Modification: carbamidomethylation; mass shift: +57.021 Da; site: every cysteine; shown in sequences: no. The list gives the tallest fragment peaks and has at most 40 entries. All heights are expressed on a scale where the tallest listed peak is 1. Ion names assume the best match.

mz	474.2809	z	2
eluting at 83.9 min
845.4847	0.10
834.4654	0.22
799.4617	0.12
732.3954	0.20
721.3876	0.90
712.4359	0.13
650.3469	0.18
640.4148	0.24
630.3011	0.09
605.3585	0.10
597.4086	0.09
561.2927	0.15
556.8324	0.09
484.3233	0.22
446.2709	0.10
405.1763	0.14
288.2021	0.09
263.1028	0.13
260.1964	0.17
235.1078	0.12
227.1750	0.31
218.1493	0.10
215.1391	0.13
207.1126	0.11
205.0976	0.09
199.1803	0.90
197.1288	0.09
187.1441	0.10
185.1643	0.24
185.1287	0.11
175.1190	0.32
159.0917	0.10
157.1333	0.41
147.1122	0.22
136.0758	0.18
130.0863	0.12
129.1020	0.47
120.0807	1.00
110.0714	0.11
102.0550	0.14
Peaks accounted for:
147.1122	y1
218.1493	y2
650.3469	y6
721.3876	y7
834.4654	y8
227.1750	b2
129.1020	y1-H2O
130.0863	y1-NH3
199.1803	a2
157.1333	LA-CO internal
185.1287	LA internal
235.1078	FD-CO internal
263.1028	FD internal
405.1763	AFDA internal
120.0807	F immonium
Peptide: LLAFDAVAK
Match probability: 99%
Modified residues: none
Formula: C45H74N10O12
Error: -1.6 ppm
Cleavages seen: 5 of 8
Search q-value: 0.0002
Precursor neutral mass: 946.547 Da
Residues whose order the peaks leave open: F4-V7

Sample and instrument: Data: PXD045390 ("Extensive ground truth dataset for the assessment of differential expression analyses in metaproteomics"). The digestion used trypsin. Acquired on Orbitrap Exploris 480 with HCD.